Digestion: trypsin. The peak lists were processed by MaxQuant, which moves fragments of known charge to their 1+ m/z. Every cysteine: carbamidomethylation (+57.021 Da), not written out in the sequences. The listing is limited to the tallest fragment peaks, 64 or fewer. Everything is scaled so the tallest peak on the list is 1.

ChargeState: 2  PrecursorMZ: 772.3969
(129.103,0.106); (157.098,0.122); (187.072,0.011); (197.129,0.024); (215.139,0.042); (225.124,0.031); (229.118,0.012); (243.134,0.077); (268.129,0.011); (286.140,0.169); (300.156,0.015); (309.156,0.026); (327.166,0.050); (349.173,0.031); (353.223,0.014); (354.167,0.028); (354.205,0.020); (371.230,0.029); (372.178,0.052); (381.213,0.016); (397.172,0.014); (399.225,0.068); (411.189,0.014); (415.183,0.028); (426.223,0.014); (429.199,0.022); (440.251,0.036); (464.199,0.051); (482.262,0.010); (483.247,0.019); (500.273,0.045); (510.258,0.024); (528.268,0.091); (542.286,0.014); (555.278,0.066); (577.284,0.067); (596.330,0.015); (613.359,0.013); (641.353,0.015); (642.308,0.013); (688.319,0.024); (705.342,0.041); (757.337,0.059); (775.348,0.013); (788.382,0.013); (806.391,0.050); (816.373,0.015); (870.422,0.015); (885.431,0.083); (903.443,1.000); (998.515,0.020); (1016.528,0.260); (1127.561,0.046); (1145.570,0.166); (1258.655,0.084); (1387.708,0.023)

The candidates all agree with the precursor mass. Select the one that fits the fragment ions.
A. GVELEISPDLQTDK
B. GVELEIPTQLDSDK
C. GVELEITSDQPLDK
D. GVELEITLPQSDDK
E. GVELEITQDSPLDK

The peptide is GVELEIPTQLDSDK (B). b and y ions that find a matching peak: 10 for A, 15 for B, 10 for C, 11 for D and 10 for E.

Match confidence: 99%
Ions assigned: y3 (349.173); y4 (464.199); y5 (577.284); y6 (705.342); y7 (806.391); y8 (903.443); y9 (1016.528); y10 (1145.570); y11 (1258.655); y12 (1387.708); b2 (157.098); b3 (286.140); b4 (399.225); b5 (528.268); b6 (641.353); y6-NH3 (688.319); y7-H2O (788.382); y8-H2O (885.431); y9-H2O (998.515); y10-H2O (1127.561); b3-H2O (268.129); b4-H2O (381.213); b5-H2O (510.258); a2 (129.103); a4 (371.230); a5 (500.273); a6 (613.359); internal EL-CO (215.139); internal EL-H2O (225.124); internal VE (229.118); internal EL (243.134); internal PTQ-H2O (309.156); internal PTQ (327.166); internal ELE-H2O (354.167); internal ELE (372.178); internal IPTQ (440.251); internal PTQLD (555.278); internal PTQLDS (642.308)